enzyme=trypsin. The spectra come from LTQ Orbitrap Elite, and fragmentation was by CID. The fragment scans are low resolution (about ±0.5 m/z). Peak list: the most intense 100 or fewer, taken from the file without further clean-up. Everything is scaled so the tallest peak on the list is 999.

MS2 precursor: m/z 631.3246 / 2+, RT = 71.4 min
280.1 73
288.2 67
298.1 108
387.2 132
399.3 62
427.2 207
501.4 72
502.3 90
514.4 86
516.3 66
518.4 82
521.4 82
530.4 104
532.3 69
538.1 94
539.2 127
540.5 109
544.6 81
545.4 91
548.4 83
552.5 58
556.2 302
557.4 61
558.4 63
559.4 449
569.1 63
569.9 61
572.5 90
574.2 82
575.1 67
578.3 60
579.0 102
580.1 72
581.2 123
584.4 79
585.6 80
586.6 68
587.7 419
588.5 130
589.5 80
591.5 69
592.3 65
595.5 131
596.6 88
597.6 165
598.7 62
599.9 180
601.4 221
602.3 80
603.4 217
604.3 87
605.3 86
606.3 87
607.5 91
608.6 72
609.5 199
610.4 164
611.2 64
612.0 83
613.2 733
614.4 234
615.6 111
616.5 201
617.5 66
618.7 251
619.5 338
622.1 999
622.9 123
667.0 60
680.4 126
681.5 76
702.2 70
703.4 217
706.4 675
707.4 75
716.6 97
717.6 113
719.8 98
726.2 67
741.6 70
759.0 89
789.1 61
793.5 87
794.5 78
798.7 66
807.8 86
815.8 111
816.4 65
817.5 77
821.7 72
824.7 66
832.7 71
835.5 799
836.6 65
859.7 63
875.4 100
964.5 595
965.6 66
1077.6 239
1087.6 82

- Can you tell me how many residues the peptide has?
  The peptide is 11 residues long.

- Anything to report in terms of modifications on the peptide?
  No, nothing to report.

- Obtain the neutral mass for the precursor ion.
  Taking the proton mass 1.00728 off the m/z and then multiplying by 2 gives 1260.635 Da.

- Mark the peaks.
  - y(2), 288.2
- b(3), 298.1
- y(3), 387.2
- a(4), 399.3
- b(4), 427.2
- y(4), 502.3
- b(5), 556.2
- y(5), 559.4
- y(10)²⁺, 587.7
- precursor-H2O²⁺, 622.1
- b(6), 703.4
- y(6), 706.4
- y(6)+i, 707.4
- y(7)-H2O, 817.5
- y(7), 835.5
- y(7)+i, 836.6
- b(8), 875.4
- y(8), 964.5
- y(8)+i, 965.6
- y(9), 1077.6
- b(10), 1087.6

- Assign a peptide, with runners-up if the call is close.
  #1 SPLEEFGDVLR: 0.99

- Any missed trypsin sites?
  Zero missed sites.

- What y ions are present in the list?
  y2, y3, y4, y5, y6, y7, y8, y9 and y10.

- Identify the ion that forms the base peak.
  At m/z 622.1: precursor-H2O²⁺, corresponding to the whole peptide after loss of water.